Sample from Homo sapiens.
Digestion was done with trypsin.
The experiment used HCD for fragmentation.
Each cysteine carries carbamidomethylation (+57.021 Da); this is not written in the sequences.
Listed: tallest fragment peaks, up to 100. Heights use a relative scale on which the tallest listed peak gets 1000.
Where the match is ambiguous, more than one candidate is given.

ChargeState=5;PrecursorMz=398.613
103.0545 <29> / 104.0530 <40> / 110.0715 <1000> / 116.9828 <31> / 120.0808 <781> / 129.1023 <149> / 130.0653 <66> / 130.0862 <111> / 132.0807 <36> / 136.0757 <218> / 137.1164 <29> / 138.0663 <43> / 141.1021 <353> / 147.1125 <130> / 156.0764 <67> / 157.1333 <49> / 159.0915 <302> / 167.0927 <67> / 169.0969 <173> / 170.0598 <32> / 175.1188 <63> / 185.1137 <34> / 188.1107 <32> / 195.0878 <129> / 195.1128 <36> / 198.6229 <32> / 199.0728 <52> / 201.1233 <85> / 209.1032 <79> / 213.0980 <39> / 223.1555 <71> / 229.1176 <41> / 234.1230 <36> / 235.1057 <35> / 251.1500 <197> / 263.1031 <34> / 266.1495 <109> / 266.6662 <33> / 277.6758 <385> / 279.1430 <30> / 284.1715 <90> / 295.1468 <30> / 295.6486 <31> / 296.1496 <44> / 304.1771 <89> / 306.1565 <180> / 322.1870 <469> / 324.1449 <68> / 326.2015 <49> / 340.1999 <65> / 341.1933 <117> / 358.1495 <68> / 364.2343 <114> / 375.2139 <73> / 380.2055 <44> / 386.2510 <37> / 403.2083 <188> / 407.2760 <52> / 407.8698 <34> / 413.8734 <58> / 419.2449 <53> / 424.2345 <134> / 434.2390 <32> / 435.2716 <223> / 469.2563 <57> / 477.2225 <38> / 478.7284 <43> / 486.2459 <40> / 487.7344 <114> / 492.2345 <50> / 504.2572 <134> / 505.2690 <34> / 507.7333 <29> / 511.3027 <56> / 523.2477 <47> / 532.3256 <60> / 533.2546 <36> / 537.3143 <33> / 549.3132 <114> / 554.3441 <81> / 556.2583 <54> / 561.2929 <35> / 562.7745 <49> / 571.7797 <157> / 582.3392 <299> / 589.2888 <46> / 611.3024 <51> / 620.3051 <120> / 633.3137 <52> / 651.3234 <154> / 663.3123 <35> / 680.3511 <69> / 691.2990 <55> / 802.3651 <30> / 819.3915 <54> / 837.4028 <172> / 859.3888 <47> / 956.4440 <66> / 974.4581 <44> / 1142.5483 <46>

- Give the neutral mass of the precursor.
  1988.029 Da [(m/z − 1.00728) × 5].

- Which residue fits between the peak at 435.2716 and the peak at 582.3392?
  The observed gap, 147.0676, agrees with the residue mass of phenylalanine (F), 147.0684.

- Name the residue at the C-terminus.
  Residue: lysine (K).

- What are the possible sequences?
  ALHLFPAPPAHWFYGHK
ID confidence: 99%

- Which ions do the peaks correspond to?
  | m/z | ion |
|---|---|
| 110.0715 | immonium H |
| 120.0808 | immonium F |
| 129.1023 | y1-H2O |
| 130.0862 | y1-NH3 |
| 136.0757 | immonium Y |
| 141.1021 | internal-PA-CO |
| 147.1125 | y1 |
| 157.1333 | a2 |
| 159.0915 | immonium W |
| 167.0927 | internal-GH-CO |
| 169.0969 | internal-PA |
| 195.0878 | internal-GH |
| 195.1128 | internal-PP |
| 209.1032 | internal-AH |
| 223.1555 | internal-LH-CO |
| 251.1500 | internal-LH |
| 266.1495 | internal-PAP |
| 284.1715 | y2 |
| 296.1496 | internal-HW-CO |
| 304.1771 | b3-H2O |
| 306.1565 | internal-PAH |
| 322.1870 | b3 |
| 324.1449 | internal-HW |
| 340.1999 | b6++ |
| 341.1933 | y3 |
| 358.1495 | internal-YGH |
| 364.2343 | internal-LHL |
| 403.2083 | internal-PPAH |
| 407.2760 | a4 |
| 413.8734 | y10+++ |
| 434.2390 | internal-PAPPA |
| 435.2716 | b4 |
| 486.2459 | y4-H2O |
| 487.7344 | y7++ |
| 492.2345 | internal-PAHW |
| 504.2572 | y4 |
| 511.3027 | internal-LHLF |
| 523.2477 | y8++ |
| 554.3441 | a5 |
| 571.7797 | y9++ |
| 582.3392 | b5 |
| 589.2888 | internal-PPAHW |
| 620.3051 | y10++ |
| 651.3234 | y5 |
| 802.3651 | internal-PAHWFY |
| 837.4028 | y6 |
| 974.4581 | y7 |
| 1142.5483 | y9 |

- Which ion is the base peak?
  The peak at m/z 110.0715 is immonium H: the immonium ion of histidine.

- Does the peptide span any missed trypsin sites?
  It has none.

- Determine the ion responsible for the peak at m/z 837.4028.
  Peak at m/z 837.4028, assigned y6: the last 6 residues (WFYGHK), charge 1+.